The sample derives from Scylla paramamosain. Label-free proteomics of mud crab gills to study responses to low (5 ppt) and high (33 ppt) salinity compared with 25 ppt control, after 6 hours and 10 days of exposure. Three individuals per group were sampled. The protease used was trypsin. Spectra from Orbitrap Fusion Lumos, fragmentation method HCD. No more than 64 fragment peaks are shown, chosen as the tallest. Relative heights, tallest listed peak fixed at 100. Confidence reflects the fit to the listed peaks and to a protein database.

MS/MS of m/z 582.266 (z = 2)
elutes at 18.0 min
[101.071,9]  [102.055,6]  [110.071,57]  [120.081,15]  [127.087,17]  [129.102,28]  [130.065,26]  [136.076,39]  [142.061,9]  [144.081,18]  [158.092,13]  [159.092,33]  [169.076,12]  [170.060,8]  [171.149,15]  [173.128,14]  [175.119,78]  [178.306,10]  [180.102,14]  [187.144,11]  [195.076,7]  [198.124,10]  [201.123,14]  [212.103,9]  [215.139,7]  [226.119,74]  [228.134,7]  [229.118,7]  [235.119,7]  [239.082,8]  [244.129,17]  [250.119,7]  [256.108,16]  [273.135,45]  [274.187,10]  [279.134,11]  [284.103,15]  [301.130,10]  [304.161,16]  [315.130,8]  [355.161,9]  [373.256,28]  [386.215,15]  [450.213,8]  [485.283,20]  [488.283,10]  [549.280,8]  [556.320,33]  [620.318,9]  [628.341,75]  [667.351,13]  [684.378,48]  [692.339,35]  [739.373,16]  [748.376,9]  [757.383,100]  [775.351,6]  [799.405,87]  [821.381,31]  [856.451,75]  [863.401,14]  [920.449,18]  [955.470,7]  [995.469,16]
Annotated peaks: 175.119 -> y1 +R, 450.213 -> y3 +QM[Oxidation], 549.280 -> y4 +V, 620.318 -> y5 +A, 748.376 -> y6 +Q, 863.401 -> y7 +D, 301.130 -> b2 +NW, 158.092 -> y1-NH3, 386.215 -> y3-CH4SO, 485.283 -> y4-CH4SO, 556.320 -> y5-CH4SO, 684.378 -> y6-CH4SO, 799.405 -> y7-CH4SO, 284.103 -> b2-NH3, 273.135 -> a2, 101.071 -> Imm-Q, 159.092 -> Imm-W
Top candidate: NWDQAVQM[Oxidation]R (prob. 99%)
Chemical formula: C48H74N16O16S; Monoisotopic mass: 1162.5189 Da; Backbone bonds with an ion: 6 of 8; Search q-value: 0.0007; Order not fixed by the main ion series: N1-W2, Q7-M8